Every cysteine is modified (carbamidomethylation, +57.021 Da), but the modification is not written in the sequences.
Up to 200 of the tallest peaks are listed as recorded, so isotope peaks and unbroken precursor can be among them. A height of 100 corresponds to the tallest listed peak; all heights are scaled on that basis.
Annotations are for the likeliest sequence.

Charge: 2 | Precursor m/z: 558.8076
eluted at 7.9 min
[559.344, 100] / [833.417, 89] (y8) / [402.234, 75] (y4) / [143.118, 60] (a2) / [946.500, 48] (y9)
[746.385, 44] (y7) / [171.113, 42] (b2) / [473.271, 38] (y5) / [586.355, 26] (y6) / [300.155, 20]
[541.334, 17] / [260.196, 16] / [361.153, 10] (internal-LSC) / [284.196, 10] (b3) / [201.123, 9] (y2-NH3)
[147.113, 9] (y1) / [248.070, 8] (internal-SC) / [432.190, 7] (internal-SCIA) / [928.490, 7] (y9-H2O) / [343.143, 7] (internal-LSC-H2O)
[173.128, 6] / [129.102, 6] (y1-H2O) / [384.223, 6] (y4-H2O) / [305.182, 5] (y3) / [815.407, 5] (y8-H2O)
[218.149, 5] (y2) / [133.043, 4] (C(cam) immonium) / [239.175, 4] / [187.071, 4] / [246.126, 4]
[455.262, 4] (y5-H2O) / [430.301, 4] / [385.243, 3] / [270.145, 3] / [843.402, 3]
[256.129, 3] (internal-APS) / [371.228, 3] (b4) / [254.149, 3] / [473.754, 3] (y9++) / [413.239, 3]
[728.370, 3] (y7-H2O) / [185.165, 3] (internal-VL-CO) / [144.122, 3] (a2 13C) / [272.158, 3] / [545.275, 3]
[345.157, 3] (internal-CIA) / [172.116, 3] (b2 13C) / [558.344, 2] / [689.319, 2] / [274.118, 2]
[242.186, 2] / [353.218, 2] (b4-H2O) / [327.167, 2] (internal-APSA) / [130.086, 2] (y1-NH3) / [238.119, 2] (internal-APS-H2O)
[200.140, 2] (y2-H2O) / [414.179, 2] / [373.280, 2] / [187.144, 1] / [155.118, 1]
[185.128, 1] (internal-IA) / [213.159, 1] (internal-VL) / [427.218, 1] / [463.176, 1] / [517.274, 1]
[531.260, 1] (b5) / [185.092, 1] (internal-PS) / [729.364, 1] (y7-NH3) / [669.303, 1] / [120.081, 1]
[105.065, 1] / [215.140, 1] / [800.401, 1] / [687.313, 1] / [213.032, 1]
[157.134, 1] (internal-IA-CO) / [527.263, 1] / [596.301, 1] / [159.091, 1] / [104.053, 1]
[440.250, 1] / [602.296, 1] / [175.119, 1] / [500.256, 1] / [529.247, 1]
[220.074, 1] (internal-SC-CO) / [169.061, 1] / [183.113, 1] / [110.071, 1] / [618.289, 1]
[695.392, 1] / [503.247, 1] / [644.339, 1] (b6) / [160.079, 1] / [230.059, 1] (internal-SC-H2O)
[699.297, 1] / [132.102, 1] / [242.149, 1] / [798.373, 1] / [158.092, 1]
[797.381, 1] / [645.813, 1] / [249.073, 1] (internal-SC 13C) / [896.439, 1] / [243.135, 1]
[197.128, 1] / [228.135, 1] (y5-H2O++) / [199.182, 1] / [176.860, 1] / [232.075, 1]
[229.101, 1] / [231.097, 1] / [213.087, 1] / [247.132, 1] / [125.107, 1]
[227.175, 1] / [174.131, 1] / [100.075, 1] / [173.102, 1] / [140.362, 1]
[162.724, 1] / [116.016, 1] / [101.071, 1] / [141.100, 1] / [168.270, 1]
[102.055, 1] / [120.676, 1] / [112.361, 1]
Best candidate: AVLSCIAPSAK (very high)
Modifications: only the fixed ones; Calculated mass: 1115.6009 Da; Precursor error: -0.2 ppm; Cleavages seen: 9 of 10; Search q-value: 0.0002; Order taken from the database: A1-V2

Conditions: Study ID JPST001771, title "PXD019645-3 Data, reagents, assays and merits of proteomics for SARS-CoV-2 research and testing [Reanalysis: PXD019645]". Conditions of this sample: material: cells. The protease used was trypsin. Spectrometer: Orbitrap Fusion Lumos.